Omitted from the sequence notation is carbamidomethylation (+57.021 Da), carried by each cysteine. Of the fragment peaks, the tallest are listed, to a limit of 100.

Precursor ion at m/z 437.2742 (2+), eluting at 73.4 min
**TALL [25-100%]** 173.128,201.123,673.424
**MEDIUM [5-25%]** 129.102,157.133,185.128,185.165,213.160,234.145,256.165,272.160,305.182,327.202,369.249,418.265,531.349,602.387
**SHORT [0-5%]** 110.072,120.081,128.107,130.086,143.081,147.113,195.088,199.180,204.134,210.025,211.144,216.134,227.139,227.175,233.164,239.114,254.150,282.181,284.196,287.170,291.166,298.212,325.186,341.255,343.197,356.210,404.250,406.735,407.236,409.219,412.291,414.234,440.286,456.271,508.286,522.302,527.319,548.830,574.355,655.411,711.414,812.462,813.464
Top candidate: SLAALLASK, 0.99
Chemical formula: C39H72N10O12; Precursor error: +0.8 ppm; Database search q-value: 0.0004; From protein: 26S proteasome regulatory subunit RPN2 (A0A0F7SWE1); Protein's organism: Phaffia rhodozyma; Neutral mass: 872.534 Da; Order not fixed by the main ion series: S1-L2
Annotated peaks:
- 173.128: a2
- 673.424: y7
- 201.123: b2
- 602.387: y6
- 305.182: y3
- 185.128: internal-LA
- 256.165: internal-LAA
- 157.133: internal-LA-CO
- 418.265: y4
- 234.145: y2
- 531.349: y5
- 272.160: b3
- 369.249: internal-LAAL
- 129.102: y1-H2O
- 298.212: internal-ALL
- 147.113: y1
- 343.197: b4
- 216.134: y2-H2O
- 130.086: y1-NH3
- 143.081: internal-AA
- 655.411: y7-H2O
- 227.175: internal-LL
- 199.180: internal-LL-CO
- 325.186: b4-H2O
- 254.150: b3-H2O
- 287.170: y3-H2O

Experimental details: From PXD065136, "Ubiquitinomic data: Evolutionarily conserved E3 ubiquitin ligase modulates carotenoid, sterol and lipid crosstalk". The biological source of the sample is Phaffia rhodozyma. The study asks how the E3 ubiquitin ligase PTR1 regulates carotenoid, sterol and lipid metabolism in the astaxanthin-producing yeast Xanthophyllomyces dendrorhous. Ubiquitinated peptides from wild-type strain CBS 6938 cells were compared with those from a PTR1-disrupted mutant. Sample conditions: strain: CBS 6938; genotype: wild type; material: cells; time: 12 h culture; extract: K-ε-GG ubiquitin remnant peptide enrichment. The peptides result from digestion with trypsin. The instrument in this experiment was Q Exactive HF-X; ions were fragmented by HCD.